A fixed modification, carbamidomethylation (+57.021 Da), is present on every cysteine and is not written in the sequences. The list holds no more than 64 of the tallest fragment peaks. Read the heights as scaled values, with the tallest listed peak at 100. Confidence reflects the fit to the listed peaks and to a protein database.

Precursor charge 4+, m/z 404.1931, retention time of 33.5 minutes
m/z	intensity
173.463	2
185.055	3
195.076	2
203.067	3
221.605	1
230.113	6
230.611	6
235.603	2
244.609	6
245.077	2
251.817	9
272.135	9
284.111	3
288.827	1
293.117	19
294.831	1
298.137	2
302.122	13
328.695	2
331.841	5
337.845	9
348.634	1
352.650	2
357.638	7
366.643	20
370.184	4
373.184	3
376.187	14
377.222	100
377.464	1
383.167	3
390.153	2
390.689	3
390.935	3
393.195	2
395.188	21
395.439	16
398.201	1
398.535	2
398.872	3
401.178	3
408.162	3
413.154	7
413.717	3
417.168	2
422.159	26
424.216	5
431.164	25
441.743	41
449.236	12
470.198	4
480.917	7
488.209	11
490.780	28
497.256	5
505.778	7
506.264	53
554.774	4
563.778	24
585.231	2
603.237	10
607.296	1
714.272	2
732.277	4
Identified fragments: 377.222: y6++, 506.264: y8++, 441.743: y7++, 422.159: b7-H2O++, 431.164: b7++, 563.778: y9++, 366.643: b6++, 293.117: b5-H2O++, 376.187: y9+++, 302.122: b5++, 488.209: b4+, 603.237: b5+, 251.817: y6+++, 337.845: y8+++, 272.135: b2+, 357.638: b6-H2O++, 244.609: b4++, 497.256: y8-H2O++, 554.774: y9-H2O++, 732.277: b6+, 470.198: b4-H2O+, 185.055: int SD-H2O, 373.184: a3+, 401.178: b3+, 203.067: int SD, 383.167: b3-H2O+, 235.603: b4-H2O++, 328.695: y5++, 245.077: int DE, 714.272: b6-H2O+, 585.231: b5-H2O+, 294.831: y7+++, 607.296: y10++
Best candidate: RDESDEEPPRVER, almost certain
Modified residues: none | Elemental formula: C64H104N22O27 | Bonds covered: 7 of 12 | Neutral mass: 1612.743 Da

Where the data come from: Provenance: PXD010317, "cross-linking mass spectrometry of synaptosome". The sample analysed here came from Mus musculus. Conditions of this sample: run type: fraction series; strain: C57BL/6; material: hippocampus; extract: synaptosome fraction; treatment: DSSO cross-linking; fraction: SCX fraction 19. Digestion was done with trypsin. Spectra were acquired by CID fragmentation; the instrument was LTQ Orbitrap Elite.